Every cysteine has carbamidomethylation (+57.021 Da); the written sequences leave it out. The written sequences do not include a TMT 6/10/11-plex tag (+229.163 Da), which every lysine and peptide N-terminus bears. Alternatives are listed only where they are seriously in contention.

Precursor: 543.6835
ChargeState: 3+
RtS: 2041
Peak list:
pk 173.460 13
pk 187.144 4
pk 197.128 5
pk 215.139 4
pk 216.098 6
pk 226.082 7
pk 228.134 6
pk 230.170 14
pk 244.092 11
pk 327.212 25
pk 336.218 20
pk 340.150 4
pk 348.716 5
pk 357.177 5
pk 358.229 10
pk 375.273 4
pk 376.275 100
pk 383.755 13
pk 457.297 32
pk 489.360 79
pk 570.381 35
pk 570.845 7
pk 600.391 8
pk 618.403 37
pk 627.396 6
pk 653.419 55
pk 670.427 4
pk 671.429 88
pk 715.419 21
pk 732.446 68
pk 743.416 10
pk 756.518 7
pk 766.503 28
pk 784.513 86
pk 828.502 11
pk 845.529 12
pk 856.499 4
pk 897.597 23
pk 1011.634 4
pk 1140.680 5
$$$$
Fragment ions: y1 = 376.28, y2 = 489.36, y3 = 618.40, y4 = 732.45, y5 = 845.53, b1 = 358.23, b2 = 457.30, b3 = 570.38, b4 = 671.43, b5 = 784.51, b6 = 897.60, b7 = 1011.63, b8 = 1140.68, y3-H2O = 600.39, y4-NH3 = 715.42, y5-NH3 = 828.50, b4-H2O = 653.42, b5-H2O = 766.50, a5 = 756.52, int IT-CO = 187.14, int IT-H2O = 197.13, int IT = 215.14, int NE-CO = 216.10, int NE-H2O = 226.08, int LN = 228.13, int NE = 244.09, int LNE = 357.18, whole tag = 230.17
Candidate: QVITLLNELK [99%]
Formula: C69[13C]8H135N15[15N]2O20; Theoretical neutral mass: 1628.0278 Da; Error: +0.5 ppm; Matched intensity: 87%; Cleavages seen: 9 of 9; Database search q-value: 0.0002; Source protein: 3-ketoacyl-CoA thiolase, peroxisomal (ACAA1, P09110); Position in protein: 386-395; Residues the ladder does not order: none

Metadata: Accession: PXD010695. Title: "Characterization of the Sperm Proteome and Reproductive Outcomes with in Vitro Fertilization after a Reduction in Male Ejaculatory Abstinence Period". Material from Homo sapiens was analysed. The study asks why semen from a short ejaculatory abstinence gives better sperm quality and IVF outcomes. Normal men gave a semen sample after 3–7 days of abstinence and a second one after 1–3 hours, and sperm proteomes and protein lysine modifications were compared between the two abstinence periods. Digestion was done with trypsin. MS/MS on Orbitrap Fusion, fragmentation by HCD.